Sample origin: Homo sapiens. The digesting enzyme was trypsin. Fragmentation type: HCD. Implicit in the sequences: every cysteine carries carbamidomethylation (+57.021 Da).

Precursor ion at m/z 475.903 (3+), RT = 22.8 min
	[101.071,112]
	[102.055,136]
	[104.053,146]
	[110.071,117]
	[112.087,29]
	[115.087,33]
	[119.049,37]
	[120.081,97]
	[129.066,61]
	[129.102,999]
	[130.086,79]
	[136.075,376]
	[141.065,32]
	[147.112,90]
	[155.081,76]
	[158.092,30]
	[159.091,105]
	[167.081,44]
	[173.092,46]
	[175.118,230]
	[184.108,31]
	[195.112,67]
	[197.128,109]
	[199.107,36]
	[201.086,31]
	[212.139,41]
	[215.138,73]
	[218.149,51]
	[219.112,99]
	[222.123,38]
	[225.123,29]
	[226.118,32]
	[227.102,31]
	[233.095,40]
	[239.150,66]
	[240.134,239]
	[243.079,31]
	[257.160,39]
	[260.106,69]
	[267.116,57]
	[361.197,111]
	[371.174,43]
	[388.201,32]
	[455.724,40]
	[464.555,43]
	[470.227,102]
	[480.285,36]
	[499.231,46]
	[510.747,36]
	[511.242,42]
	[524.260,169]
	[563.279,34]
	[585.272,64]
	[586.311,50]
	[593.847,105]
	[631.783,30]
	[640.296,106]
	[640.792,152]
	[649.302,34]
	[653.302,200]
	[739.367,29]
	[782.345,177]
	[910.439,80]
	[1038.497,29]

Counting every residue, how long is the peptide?
Residues: 10.

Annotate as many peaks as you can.
136.075 is Imm-Y; 240.134 is b(2)-NH3; 175.118 is y(1); 653.302 is y(4); 782.345 is y(5); 524.260 is y(3); 640.792 is y(9)-NH3++; 104.053 is Imm-M; 102.055 is Imm-E; 101.071 is Imm-Q; 361.197 is y(2); 640.296 is y(9)-H2O++; 159.091 is Imm-W; 470.227 is p-NH3+++; 120.081 is b(2)-H2O++; 910.439 is y(6); 260.106 is internal QM; 239.150 is b(2)-H2O; 585.272 is y(8)++; 499.231 is b(4)-NH3; 371.174 is b(3)-NH3; 511.242 is y(7)-NH3++; 455.724 is y(6)++; 257.160 is b(2); 510.747 is y(7)-H2O++; 649.302 is y(9)++; 388.201 is b(3); 158.092 is y(1)-NH3; 1038.497 is y(7); 112.087 is Imm-R-NH3

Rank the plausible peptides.
KQMQKEEYWR
Confidence: secure
Close rivals: -

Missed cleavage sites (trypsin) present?
2, C-terminal to K1 and K5.

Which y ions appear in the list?
y1, y2, y3, y4, y5, y6, y7, y8 and y9.

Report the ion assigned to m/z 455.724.
m/z 455.724 represents y(6)++, namely the last 6 residues (KEEYWR), charge 2+.

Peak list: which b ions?
b2 and b3.